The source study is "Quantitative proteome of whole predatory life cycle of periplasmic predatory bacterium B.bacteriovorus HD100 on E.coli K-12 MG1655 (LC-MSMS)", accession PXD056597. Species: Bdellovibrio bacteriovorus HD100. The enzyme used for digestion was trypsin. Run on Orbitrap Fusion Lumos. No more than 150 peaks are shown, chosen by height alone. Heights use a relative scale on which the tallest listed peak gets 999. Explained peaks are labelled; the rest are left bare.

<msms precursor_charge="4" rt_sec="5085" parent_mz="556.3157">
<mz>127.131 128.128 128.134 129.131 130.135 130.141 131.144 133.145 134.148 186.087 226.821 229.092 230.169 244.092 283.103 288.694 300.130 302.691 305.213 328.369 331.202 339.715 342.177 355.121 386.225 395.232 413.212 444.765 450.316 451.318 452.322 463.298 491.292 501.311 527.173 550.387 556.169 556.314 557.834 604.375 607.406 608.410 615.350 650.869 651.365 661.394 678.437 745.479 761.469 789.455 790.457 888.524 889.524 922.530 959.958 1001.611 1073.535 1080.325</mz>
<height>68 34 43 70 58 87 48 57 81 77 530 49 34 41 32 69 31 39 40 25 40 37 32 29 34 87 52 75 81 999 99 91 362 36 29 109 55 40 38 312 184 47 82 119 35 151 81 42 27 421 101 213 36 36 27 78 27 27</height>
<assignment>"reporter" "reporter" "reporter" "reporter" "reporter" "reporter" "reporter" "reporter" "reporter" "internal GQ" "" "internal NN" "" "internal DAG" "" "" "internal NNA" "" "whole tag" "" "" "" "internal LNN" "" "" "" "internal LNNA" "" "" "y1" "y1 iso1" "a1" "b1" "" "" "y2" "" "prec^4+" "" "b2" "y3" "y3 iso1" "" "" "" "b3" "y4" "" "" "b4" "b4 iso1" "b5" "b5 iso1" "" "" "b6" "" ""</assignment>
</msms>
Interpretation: [+304.2071]-WIGQVLNNAEDAGVK[+304.2071]
Conf.: 99%
Chemical formula: C87[13C]14H162N22[15N]4O29
Error: -0.7 ppm
Explained intensity: 71%
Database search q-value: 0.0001
Neutral mass: 2221.234 Da
Order not shown by the fragments: N7-D11